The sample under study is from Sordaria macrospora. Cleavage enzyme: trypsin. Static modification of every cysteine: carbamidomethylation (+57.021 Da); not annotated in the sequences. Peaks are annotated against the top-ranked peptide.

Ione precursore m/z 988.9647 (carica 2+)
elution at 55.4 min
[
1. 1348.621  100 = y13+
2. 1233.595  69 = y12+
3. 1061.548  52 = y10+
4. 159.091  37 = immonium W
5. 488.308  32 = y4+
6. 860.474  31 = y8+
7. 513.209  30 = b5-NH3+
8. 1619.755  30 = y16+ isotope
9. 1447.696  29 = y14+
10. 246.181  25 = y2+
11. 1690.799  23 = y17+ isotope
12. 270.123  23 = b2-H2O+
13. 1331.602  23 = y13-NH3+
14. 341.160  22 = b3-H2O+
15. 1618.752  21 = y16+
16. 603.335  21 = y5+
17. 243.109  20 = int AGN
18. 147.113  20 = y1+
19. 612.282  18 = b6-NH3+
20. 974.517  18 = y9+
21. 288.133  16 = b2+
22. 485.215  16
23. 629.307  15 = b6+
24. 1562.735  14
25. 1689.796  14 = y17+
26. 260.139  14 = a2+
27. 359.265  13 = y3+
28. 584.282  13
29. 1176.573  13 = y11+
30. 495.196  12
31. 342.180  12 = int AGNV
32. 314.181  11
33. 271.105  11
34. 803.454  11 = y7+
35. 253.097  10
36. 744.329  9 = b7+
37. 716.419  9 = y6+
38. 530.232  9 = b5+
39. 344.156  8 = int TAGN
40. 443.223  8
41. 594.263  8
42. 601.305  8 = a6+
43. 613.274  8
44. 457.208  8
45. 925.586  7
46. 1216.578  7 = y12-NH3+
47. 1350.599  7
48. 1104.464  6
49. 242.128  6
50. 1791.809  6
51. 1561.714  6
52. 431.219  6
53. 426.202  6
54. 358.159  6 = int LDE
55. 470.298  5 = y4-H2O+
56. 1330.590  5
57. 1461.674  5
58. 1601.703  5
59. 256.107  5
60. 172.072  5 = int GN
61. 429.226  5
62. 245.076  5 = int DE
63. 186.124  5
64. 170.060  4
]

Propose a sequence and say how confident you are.
WTAGNVDGDSNGSLDEIVK (confidence 99%)

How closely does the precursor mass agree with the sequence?
Error +1.3 ppm vs. calculated m/z 988.9634.

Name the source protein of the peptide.
Mediator of RNA polymerase II transcription subunit 17 (MED17, A0A8S8ZSG4), residues 620 to 638.